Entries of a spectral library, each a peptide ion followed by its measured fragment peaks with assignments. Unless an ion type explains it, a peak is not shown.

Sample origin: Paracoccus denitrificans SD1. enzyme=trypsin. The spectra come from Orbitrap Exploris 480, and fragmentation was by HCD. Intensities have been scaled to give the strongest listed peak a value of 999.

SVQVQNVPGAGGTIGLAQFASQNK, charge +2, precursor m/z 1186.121
187.108 39 b2
228.134 53 internal VQ
243.109 37 internal QN
261.156 28 y2
315.166 198 b3
342.177 110 internal VQN
356.192 38 internal QVQ
414.234 102 b4
441.247 41 internal VQNV
470.236 30 internal QVQN
476.247 65 y4
542.294 38 b5
547.284 52 y5
638.325 55 b6-H2O
639.311 89 b6-NH3
656.335 111 b6
694.352 55 y6
737.394 76 b7-H2O
738.380 132 b7-NH3
755.404 245 b7
808.924 68 y17²⁺
822.409 49 y7
893.446 83 y8
1063.553 113 y10
1176.641 30 y11
1334.709 33 y13
1391.728 110 y14
1519.784 35 y16
1598.838 50 y17-H2O
1599.825 88 y17-NH3
1616.841 999 y17
1715.906 63 y18
1829.949 54 y19
Estimated confidence: confident

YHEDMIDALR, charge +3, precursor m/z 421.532
104.053 999 imm M
110.072 243 imm H
136.076 189 imm Y
175.119 439 y1
271.176 73 y2-NH3
288.202 121 y2
301.129 214 b2
359.240 365 y3
382.136 67 internal HED
456.258 61 y4-H2O
474.267 840 y4
545.198 364 b4
587.352 92 y5
648.241 65 a5
676.239 249 b5
Estimated confidence: confident

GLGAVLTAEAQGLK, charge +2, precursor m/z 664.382
129.102 183 y1-H2O
143.118 452 a2
147.113 153 y1
171.113 410 b2
228.134 741 b3
271.176 339 a4
299.171 582 b4
317.218 175 y3
370.245 291 a5
398.241 245 b5
516.313 182 y5
645.358 117 y6
716.393 310 y7
930.525 999 y9
1029.599 342 y10
1157.651 151 y12
Estimated confidence: confident

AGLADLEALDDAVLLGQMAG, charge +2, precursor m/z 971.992
147.076 156 y2
175.090 87 internal MA-CO
186.087 644 internal GQ
199.181 144 internal LL-CO
203.085 404 internal MA
227.176 202 internal LL
242.150 140 b3
278.117 505 y3
299.171 423 internal LGQ
313.186 142 b4
317.128 375 internal GQM
388.164 305 y4-H2O
410.204 176 b5-H2O
412.256 180 internal LLGQ
428.215 186 b5
463.197 89 y5
541.295 170 b6
576.283 78 y6
670.338 340 b7
689.367 229 y7
741.381 452 b8
854.461 325 b9
969.492 141 b10
1084.515 282 b11
1137.543 168 b12-H2O
1155.547 741 b12
1236.615 172 b13-H2O
1254.623 999 b13
1367.705 368 b14
Estimated confidence: confident